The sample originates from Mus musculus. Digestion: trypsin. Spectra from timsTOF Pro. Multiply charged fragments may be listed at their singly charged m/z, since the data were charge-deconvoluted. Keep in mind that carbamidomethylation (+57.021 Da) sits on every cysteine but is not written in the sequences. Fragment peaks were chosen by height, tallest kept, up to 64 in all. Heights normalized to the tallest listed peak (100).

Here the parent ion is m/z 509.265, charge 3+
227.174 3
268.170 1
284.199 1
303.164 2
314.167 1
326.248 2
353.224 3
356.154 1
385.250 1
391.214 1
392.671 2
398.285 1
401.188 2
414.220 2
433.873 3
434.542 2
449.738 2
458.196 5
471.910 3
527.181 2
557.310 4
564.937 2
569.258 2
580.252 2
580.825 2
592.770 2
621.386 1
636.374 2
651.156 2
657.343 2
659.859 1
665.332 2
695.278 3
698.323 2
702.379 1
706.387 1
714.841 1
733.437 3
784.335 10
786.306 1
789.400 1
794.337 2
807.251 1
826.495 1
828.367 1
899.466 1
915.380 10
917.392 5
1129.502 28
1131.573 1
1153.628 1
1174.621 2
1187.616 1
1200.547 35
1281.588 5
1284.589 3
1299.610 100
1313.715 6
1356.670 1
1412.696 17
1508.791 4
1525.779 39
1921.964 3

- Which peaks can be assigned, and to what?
  784.335  y7
392.671  y7^2
915.380  y8 +M
458.196  y8^2
1129.502  y9 +K(hib)
1200.547  y10 +A
1299.610  y11 +V
433.873  y11^3
1412.696  y12 +L
227.174  b2 +LL
326.248  b3 +V
1281.588  y11-H2O
1525.779  precursor
284.199  internal-LVA

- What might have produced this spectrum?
  LLVAK(hib)MGQDGHDR 90%